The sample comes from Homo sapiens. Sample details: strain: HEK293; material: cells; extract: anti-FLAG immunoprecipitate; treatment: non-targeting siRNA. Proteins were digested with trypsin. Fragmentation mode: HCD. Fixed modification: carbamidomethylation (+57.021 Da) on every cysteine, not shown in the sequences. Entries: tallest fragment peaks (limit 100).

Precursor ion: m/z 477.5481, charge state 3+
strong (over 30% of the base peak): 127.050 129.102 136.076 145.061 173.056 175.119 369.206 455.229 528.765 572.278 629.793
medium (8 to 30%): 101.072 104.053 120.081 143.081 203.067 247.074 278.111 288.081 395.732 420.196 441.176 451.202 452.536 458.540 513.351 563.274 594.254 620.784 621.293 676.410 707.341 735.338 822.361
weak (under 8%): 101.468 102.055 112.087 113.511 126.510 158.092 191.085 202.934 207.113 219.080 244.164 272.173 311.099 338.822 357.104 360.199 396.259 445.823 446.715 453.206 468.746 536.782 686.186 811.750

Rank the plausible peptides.
GDDSFGDKYRDR
Assignment confidence: 0.99
Not ruled out: none

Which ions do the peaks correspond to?
* 112.087 = Imm-R-NH3
* 120.081 = Imm-F
* 136.076 = Imm-Y
* 145.061 = a(2)
* 158.092 = y(1)-NH3
* 173.056 = b(2)
* 175.119 = y(1)
* 203.067 = int DS
* 288.081 = b(3)
* 357.104 = b(4)-H2O
* 360.199 = y(5)-H2O^2
* 369.206 = y(5)^2
* 420.196 = y(10)^3
* 446.715 = y(7)-NH3^2
* 455.229 = y(7)^2
* 458.540 = y(11)^3
* 528.765 = y(8)^2
* 563.274 = y(9)-H2O^2
* 572.278 = y(9)^2
* 620.784 = y(10)-H2O^2
* 629.793 = y(10)^2